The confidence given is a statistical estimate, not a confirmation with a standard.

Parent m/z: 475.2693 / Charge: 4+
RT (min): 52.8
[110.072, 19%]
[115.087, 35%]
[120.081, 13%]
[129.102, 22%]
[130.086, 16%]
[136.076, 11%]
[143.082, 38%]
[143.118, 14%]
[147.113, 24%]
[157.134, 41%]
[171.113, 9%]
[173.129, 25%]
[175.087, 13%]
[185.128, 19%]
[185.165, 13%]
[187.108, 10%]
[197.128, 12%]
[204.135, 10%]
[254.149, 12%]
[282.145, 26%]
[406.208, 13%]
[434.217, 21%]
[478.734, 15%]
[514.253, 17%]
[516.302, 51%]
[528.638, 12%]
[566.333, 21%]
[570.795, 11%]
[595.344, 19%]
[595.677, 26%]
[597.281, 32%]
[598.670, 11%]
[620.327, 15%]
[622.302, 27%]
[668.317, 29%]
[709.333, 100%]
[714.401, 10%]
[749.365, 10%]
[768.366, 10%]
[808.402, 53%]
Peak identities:
  516.302 y10^2+
  528.638 y15^3+
  566.333 y16^3+
  595.344 y17^3+
  595.677 y17^3+ M+1
  714.401 y14^2+
Best match: NSLRPEGLGASRTILASR
How sure: probable
Also possible: nothing close
Theoretical neutral mass: 1897.0494 Da; Error: -0.7 ppm; Intensity explained: 16%; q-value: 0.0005; Source protein: Magnesium transporter MRS2 homolog, mitochondrial (Mrs2, Q5NCE8); Protein's organism: Mus musculus; Precursor neutral mass: 1897.048 Da

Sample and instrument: Sampled organism(s): Mus musculus. Label-free total protein approach proteomics comparing young (1 month) and aged (22 month) mouse brains. Hippocampus, frontal cortex and cerebellum from five animals per age group were analysed to assess age-related changes in energy metabolism and neurotransmission proteins. Recorded for this sample: strain: C57BL/10J; extract: SDS lysate, MED FASP LysC and trypsin digest. The peptides result from digestion with trypsin. The spectra come from Q Exactive HF, and fragmentation was by HCD.